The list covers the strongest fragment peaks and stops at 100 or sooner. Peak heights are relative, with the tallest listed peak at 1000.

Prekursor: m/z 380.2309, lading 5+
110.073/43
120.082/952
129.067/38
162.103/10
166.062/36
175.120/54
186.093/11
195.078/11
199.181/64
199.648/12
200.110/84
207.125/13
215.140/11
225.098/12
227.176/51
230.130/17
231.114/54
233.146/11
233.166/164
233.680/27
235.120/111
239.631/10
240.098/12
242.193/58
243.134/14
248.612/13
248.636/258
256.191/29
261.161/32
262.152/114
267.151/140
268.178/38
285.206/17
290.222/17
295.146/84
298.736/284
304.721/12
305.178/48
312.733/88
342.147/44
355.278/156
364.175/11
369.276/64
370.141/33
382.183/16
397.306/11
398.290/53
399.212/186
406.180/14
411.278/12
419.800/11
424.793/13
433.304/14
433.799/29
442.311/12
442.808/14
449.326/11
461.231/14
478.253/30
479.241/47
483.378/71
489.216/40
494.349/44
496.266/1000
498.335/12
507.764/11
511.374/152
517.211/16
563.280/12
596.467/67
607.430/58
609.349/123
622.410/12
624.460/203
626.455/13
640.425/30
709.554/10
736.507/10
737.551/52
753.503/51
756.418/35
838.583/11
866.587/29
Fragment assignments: y1 +R (175.120) | y2 +S (262.152) | y3 +H (399.212) | y3²⁺ (200.110) | y4 +P (496.266) | y4²⁺ (248.636) | y5 +L (609.349) | y5²⁺ (305.178) | y6 +F (756.418) | b2 +KR (285.206) | b3 +I (398.290) | b3²⁺ (199.648) | b4 +L (511.374) | b4²⁺ (256.191) | b5 +L (624.460) | b5²⁺ (312.733) | b6 +L (737.551) | b6²⁺ (369.276) | b7 +E (866.587) | b7²⁺ (433.799) | y3-NH3 (382.183) | y4-H2O (478.253) | y4-NH3 (479.241) | y4-H2O²⁺ (239.631) | y8-NH3²⁺ (507.764) | b2-NH3 (268.178) | b4-NH3 (494.349) | b5-NH3 (607.430) | b7-H2O²⁺ (424.793) | a4 (483.378) | a5 (596.467) | a6 (709.554) | int(IL-CO) (199.181) | int(PH-CO) (207.125) | int(LE-CO) (215.140) | int(HS) (225.098) | int(IL) (227.176) | int(FL-CO) (233.166) | int(PH) (235.120) | int(LE) (243.134) | int(FL) (261.161) | int(FF-CO) (267.151) | int(FF) (295.146) | imm(H) (110.073) | imm(F) (120.082)
Candidates, best first:
1. KRILLLEQFFLPHSR, 99%
Elemental formula: C90H145N25O20
Explained intensity: 80%
From protein: Peroxisomal sarcosine oxidase (PIPOX, Q9P0Z9)
Organism: Homo sapiens

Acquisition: The sample under study is from Homo sapiens. Proteolysis: trypsin. For these spectra the fragmentation method was HCD.